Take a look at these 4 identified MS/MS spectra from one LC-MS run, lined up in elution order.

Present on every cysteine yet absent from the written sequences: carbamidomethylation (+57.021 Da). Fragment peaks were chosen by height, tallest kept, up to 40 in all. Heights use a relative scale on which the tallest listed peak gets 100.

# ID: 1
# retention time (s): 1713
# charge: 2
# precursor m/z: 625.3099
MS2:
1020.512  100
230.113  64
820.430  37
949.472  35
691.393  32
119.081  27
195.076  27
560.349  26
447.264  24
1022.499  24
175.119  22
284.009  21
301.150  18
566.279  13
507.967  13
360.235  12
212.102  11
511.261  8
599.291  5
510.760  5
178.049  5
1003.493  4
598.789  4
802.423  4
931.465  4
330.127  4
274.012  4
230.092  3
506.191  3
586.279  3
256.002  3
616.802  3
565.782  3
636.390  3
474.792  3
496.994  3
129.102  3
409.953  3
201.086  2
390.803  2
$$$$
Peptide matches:
1. TQAEEMLSGKR (prob. 99%)
Theoretical neutral mass: 1248.6132 Da; Error: -6.4 ppm; Intensity explained: 72%; Bonds covered: 8 of 10
Fragment ions: 175.119 -> y1, 201.086 -> int AE, 212.102 -> b2-H2O, 230.113 -> b2, 301.150 -> b3, 330.127 -> int AEE, 360.235 -> y3, 447.264 -> y4, 510.760 -> y9++, 560.349 -> y5, 565.782 -> y10-H2O++, 566.279 -> y10-NH3++, 616.802 -> precursor-NH3++, 691.393 -> y6, 802.423 -> y7-H2O, 820.430 -> y7, 931.465 -> y8-H2O, 949.472 -> y8, 1003.493 -> y9-NH3, 1020.512 -> y9

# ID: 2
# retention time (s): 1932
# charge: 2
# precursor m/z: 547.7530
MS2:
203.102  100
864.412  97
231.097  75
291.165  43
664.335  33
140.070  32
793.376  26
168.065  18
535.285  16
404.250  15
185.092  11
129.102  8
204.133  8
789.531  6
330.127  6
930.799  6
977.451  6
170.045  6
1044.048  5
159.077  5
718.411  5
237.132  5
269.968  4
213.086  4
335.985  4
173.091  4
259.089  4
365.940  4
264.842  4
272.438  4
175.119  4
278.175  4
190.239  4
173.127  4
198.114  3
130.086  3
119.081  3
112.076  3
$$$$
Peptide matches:
1. TQ[+0.9840]AEEMLSGK (prob. 99%)
Theoretical neutral mass: 1093.4961 Da; Error: -4.3 ppm; Intensity explained: 73%; Bonds covered: 7 of 9
Fragment ions: 129.102 -> y1-H2O, 130.086 -> y1-NH3, 203.102 -> a2, 204.133 -> y2, 213.086 -> b2-H2O, 231.097 -> b2, 291.165 -> y3, 330.127 -> int Q[+0.9840]AE, 404.250 -> y4, 535.285 -> y5, 664.335 -> y6, 793.376 -> y7, 864.412 -> y8

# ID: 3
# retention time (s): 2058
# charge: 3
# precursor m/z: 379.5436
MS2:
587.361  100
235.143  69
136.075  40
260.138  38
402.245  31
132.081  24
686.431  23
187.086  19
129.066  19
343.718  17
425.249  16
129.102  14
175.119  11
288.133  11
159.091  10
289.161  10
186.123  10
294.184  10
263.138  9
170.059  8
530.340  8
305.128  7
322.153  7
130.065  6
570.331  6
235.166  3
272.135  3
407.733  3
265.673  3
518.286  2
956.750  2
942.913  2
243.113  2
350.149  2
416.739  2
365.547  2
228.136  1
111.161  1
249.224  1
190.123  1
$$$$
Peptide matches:
1. TWYVGKINR (prob. 99%)
Theoretical neutral mass: 1135.6138 Da; Error: -4.3 ppm; Intensity explained: 79%; Bonds covered: 8 of 8
Fragment ions: 136.075 -> Imm-Y, 159.091 -> Imm-W, 175.119 -> y1, 186.123 -> int GK, 228.136 -> int IN, 235.143 -> int YV-CO, 260.138 -> a2, 263.138 -> int YV, 265.673 -> y4++, 272.135 -> y2-NH3, 288.133 -> b2, 289.161 -> y2, 294.184 -> y5++, 322.153 -> int WY-CO, 343.718 -> y6++, 350.149 -> int WY, 402.245 -> y3, 416.739 -> y7-NH3++, 425.249 -> y7++, 518.286 -> y8++, 530.340 -> y4, 570.331 -> y5-NH3, 587.361 -> y5, 686.431 -> y6

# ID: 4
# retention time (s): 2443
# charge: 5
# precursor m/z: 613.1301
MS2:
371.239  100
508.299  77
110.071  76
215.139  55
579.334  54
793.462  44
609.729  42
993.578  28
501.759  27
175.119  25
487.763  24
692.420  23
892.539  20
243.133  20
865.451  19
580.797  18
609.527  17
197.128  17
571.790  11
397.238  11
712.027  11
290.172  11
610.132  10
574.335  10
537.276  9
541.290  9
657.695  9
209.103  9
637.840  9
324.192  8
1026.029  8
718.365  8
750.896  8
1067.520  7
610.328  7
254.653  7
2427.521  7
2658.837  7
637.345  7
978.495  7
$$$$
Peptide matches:
1. ELVLHYQHASLVQHNDALTVTLAHPVR (prob. 90%)
Theoretical neutral mass: 3060.6257 Da; Error: -3.8 ppm; Intensity explained: 87%; Bonds covered: 11 of 26
Fragment ions: 110.071 -> Imm-H, 175.119 -> y1, 197.128 -> int PV, 209.103 -> int HA, 215.139 -> a2, 243.133 -> b2, 254.653 -> y4++, 290.172 -> y5++, 324.192 -> b3-H2O, 371.239 -> y3, 397.238 -> y7++, 501.759 -> b8-H2O++, 508.299 -> y4, 537.276 -> b9-H2O++, 574.335 -> b5-H2O, 579.334 -> y5, 580.797 -> b10-H2O++, 609.527 -> precursor-H2O^5, 609.729 -> precursor-NH3^5, 637.345 -> b11-H2O++, 657.695 -> y18+++, 692.420 -> y6, 750.896 -> b13-H2O++, 793.462 -> y7, 865.451 -> b7-H2O, 892.539 -> y8, 978.495 -> b17++, 993.578 -> y9, 1026.029 -> b18-H2O++

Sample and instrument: The sample was obtained from Homo sapiens. Digestion was done with trypsin. MS2 fragmentation method: HCD.